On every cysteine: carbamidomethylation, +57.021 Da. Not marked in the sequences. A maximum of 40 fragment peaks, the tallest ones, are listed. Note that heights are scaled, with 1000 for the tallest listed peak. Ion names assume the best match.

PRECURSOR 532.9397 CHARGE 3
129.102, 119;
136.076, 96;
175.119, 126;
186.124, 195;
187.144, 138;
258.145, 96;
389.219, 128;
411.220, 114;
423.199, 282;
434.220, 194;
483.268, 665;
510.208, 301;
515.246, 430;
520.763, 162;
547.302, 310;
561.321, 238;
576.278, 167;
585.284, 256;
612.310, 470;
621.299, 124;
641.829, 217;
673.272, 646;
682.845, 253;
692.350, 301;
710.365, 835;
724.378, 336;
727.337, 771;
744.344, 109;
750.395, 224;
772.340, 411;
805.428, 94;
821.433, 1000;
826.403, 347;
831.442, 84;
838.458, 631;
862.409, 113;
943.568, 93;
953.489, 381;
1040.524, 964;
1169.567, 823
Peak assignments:
m/z 175.119: y_1 +R
m/z 434.220: y_3 +CV
m/z 547.302: y_4 +I
m/z 710.365: y_5 +Y
m/z 838.458: y_6 +K
m/z 953.489: y_7 +D
m/z 1040.524: y_8 +S
m/z 520.763: y_8^2+
m/z 1169.567: y_9 +E
m/z 585.284: y_9^2+
m/z 641.829: y_10^2+ +L
m/z 692.350: y_11^2+ +T
m/z 821.433: y_6-NH3
m/z 576.278: y_9-H2O^2+
m/z 411.220: b_4-NH3
m/z 186.124: a_2
m/z 136.076: immonium Y
Top hit: NVTLESDKYICVR
Posterior probability: 99%
Alternative assignments: nothing close
Mods: only the fixed ones; Molecular formula: C68H113N19O23S; Bonds covered: 10 of 12; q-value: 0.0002; Protein match: Clathrin heavy chain (PPAR00522_LOCUS12783, A0A7S0V4E8); Protein positions: 28-40
Further peaks fit a co-eluting peptide: HGWEYVVDEPNPR (3+), giving y_4 483.268, b_4 510.208, y_5 612.310, b_5 673.272, y_6 727.337, b_6 772.340, y_7 826.403

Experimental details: The sample is from Polytomella sp. SAG 198.80. The sample: strain: SAG 198.80; material: cells; medium: HBP medium with butyrate (1 gC/L); time: exponential growth phase. Proteins were digested with trypsin. Instrument used: Q Exactive HF.